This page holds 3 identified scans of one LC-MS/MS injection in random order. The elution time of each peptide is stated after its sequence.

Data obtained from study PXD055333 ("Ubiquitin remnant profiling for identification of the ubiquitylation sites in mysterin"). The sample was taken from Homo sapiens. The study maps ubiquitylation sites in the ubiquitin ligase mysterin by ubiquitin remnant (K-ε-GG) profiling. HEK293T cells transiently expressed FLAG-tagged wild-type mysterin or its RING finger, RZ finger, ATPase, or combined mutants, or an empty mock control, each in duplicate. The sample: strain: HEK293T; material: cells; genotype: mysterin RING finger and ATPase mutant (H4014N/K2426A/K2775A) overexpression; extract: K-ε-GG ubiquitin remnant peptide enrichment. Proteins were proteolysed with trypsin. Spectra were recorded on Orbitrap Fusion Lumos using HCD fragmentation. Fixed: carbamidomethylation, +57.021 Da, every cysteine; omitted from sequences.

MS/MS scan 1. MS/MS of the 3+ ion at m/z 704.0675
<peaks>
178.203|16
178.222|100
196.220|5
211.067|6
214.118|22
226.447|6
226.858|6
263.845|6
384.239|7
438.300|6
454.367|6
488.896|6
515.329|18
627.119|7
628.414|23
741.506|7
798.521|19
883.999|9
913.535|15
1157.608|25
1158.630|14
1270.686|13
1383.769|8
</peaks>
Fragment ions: 515.33 [y4]; 628.41 [y5 +L]; 741.51 [y6 +L]; 798.52 [y7 +G]; 913.54 [y8 +D]; 1157.61 [y10 +DE]; 1270.69 [y11 +I]; 1383.77 [y12 +I]; 214.12 [b3 +AAA]; 884.00 [y15-NH3(2+)]
Possible peptides: {"AAALGTK(gg)IIDEDGLLNLIR": "99%"}
Retention time: 92.9 min

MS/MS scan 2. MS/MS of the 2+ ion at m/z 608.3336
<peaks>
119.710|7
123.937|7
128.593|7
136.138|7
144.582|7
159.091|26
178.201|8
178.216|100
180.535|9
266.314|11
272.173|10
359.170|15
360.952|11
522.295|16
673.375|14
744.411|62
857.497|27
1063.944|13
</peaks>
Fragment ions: 673.38 [y4]; 744.41 [y5 +A]; 857.50 [y6 +I]; 522.30 [y7(2+) +W]; 359.17 [b3 +TAW]; 159.09 [immonium W]
Possible peptides: {"TAWIAK(gg)QQR": "99%"}
Retention time: 39.0 min

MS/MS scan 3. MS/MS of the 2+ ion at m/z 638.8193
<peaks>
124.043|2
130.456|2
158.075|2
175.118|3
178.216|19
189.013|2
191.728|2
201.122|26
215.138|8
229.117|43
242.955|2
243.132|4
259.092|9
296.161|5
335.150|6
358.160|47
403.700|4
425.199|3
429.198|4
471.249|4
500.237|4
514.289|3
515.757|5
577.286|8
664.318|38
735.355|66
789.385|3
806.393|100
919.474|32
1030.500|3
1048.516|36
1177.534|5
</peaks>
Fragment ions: 175.12 [y1 +R]; 335.15 [y2 +C]; 577.29 [y3 +K(gg)]; 664.32 [y4 +S]; 735.36 [y5 +A]; 806.39 [y6 +A]; 403.70 [y6(2+)]; 919.47 [y7 +I]; 1048.52 [y8 +E]; 229.12 [b2 +VE]; 358.16 [b3 +E]; 471.25 [b4 +I]; 1030.50 [y8-H2O]; 515.76 [y8-H2O(2+)]; 201.12 [a2]; 215.14 [internal-EI-CO]; 243.13 [internal-EI]; 259.09 [internal-EE]
Possible peptides: {"VEEIAASK(gg)CR": "99%"}
Retention time: 36.7 min